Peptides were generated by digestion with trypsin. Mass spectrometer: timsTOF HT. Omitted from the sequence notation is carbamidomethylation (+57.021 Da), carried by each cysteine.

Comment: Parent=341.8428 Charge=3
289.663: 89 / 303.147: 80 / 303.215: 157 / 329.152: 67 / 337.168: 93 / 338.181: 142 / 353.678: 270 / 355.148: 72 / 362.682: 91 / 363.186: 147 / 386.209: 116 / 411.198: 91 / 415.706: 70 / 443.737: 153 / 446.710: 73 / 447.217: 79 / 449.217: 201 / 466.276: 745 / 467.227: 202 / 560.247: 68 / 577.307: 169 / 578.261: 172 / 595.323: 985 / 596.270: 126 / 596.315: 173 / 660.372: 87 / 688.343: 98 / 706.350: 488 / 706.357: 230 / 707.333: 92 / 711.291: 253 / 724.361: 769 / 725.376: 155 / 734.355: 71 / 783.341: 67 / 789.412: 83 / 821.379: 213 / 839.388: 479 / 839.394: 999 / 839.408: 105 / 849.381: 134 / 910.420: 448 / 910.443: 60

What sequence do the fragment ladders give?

The uncharged mass of the precursor at m/z 341.8428 (3+) is 1022.507 Da.

The y series goes from the C-terminus, and its starting value is water plus a proton (19.018):
y2 303.215: +284.197 = a gap (could be K + R, in either order)
y3 466.276: +163.061 = Y
y4 595.323: +129.047 = E
y5 724.361: +129.038 = E
y6 839.388: +115.027 = D
y7 910.420: +71.032 = A
Remaining mass between the last y ion and MH+: 113.09 = L/I

The steps fix LADEEY<gap 284.197>, where a mass stands for residues that they leave open. Leu and Ile weigh the same, so both are written L.

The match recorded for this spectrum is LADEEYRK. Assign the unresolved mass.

284.197 Da is RK, whose residues add up to 284.196.
Peptide mass: 1022.503 Da (calculated).

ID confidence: 0.99
Explained peaks: 303.215 is y2; 466.276 is y3; 595.323 is y4; 724.361 is y5; 362.682 is y5++; 839.388 is y6; 910.420 is y7; 577.307 is y4-H2O; 706.350 is y5-H2O; 707.333 is y5-NH3; 353.678 is y5-H2O++; 821.379 is y6-H2O; 411.198 is y6-H2O++; 446.710 is y7-H2O++; 449.217 is int. EYR